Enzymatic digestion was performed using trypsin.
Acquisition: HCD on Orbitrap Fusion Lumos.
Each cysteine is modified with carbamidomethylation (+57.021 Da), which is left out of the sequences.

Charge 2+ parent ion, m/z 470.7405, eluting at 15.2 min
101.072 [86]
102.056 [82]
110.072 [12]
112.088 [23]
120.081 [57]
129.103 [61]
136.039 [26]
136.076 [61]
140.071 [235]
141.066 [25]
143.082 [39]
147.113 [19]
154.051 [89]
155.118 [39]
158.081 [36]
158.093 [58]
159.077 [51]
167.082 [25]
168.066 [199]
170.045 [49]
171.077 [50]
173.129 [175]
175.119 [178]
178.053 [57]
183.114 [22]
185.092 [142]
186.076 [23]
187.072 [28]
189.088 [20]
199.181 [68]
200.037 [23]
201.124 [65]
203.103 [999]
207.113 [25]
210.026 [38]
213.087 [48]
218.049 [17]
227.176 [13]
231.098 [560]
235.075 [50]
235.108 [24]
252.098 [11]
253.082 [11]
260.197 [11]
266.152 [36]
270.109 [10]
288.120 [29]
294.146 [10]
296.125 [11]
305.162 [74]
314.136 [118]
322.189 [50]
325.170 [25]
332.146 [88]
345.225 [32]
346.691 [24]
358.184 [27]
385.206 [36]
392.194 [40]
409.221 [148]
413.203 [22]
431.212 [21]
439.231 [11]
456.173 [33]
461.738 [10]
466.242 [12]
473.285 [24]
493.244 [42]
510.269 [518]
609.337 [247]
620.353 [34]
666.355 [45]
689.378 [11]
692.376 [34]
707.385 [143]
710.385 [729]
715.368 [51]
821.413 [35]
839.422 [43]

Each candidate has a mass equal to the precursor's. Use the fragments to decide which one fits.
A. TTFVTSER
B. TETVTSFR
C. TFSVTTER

B fits best. Count of matched b and y ions: 3 for A, 10 for B and 2 for C.

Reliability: high
What each peak is:
102.056,immonium E
112.088,immonium R-NH3
120.081,immonium F
158.093,y1-NH3
171.077,internal-TS-H2O
173.129,internal-TV-CO
175.119,y1
183.114,internal-TV-H2O
189.088,internal-TS
201.124,internal-TV
203.103,a2
207.113,internal-SF-CO
213.087,b2-H2O
231.098,b2
235.108,internal-SF
305.162,y2-NH3
314.136,b3-H2O
322.189,y2
332.146,b3
346.691,y6-H2O^2
392.194,y3-NH3
409.221,y3
413.203,b4-H2O
431.212,b4
461.738,precursor-H2O^2
493.244,y4-NH3
510.269,y4
609.337,y5
692.376,y6-H2O
710.385,y6
821.413,y7-H2O
839.422,y7